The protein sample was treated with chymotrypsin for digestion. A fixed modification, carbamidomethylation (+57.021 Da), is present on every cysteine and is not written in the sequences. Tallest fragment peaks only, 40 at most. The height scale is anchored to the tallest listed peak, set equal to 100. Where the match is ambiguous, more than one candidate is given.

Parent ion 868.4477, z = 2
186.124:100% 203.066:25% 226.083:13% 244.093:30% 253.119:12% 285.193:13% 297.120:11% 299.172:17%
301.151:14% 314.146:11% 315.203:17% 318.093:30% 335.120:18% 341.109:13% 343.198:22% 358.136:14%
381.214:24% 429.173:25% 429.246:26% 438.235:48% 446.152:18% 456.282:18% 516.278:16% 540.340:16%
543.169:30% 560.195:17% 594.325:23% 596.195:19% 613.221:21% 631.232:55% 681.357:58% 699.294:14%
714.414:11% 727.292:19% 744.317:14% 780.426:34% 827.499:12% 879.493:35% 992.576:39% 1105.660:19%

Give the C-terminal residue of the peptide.
Phenylalanine, i.e. F.

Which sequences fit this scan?
SDDQNAIIVVSGVGKSF (0.99)

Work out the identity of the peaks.
internal GK 186.12, b2+ 203.07, internal DQ 244.09, y2+ 253.12, internal VGK 285.19, internal NAI 299.17, internal SGVG 301.15, internal QNA 314.15, b3+ 318.09, internal VVSG 343.20, internal DQN 358.14, y3+ 381.21, internal DQNA 429.17, y4+ 438.24, b4+ 446.15, b5-NH3+ 543.17, b5+ 560.20, y6+ 594.33, b6-H2O+ 613.22, b6+ 631.23, y7+ 681.36, b7-NH3+ 727.29, b7+ 744.32, y8+ 780.43, y9+ 879.49, y10+ 992.58, y11+ 1105.66

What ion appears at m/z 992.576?
The ion y10+ accounts for m/z 992.576: the last 10 residues (IVVSGVGKSF), charge 1+.

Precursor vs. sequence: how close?
The theoretical m/z is 868.4467, which gives an error of +1.2 ppm.

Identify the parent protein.
Ethylmalonyl-CoA decarboxylase (C32E8.9, P91130), residues 65 to 81.